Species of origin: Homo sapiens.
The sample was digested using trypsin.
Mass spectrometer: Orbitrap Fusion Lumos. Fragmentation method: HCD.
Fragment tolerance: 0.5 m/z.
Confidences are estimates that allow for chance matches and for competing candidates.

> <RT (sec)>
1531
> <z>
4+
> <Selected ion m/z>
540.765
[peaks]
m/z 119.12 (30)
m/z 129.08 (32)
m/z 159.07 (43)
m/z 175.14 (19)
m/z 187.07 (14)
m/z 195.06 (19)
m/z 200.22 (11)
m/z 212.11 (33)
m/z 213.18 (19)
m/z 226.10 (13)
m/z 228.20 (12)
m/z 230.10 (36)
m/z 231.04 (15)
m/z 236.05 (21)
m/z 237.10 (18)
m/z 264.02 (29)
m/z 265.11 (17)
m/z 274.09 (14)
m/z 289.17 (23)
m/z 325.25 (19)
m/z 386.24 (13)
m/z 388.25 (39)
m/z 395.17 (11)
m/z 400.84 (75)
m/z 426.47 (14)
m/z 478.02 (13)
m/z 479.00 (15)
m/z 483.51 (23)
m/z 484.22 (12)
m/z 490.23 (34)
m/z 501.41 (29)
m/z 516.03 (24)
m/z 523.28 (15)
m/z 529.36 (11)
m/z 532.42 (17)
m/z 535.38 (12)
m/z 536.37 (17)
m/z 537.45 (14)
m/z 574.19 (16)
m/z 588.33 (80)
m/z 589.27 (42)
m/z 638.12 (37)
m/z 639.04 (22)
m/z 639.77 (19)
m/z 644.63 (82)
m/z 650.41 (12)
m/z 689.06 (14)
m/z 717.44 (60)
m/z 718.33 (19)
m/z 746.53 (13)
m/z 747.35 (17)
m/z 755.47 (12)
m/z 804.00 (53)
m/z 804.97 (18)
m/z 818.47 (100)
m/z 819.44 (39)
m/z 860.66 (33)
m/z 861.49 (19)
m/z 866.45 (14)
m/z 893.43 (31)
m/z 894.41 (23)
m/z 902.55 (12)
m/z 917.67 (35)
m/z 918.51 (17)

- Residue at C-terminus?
  Residue: arginine (R).

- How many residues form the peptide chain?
  Its length is 18 residues.

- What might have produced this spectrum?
  TQPNLDNCPFHDQPHLKR (confidence 99%)

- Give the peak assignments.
  644.63  y16+++
804.00  y13++
638.12  y10++
230.10  b2+
917.67  y15++
860.66  y14++
893.43  y7+
516.03  y8++
894.41  y7+ isotope
175.14  y1+
574.19  y14+++
746.53  y12++
535.38  y4-H2O+
650.41  y5+

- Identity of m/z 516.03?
  The peak at m/z 516.03 comes from y8++, that is, the last 8 residues (HDQPHLKR), charge 2+.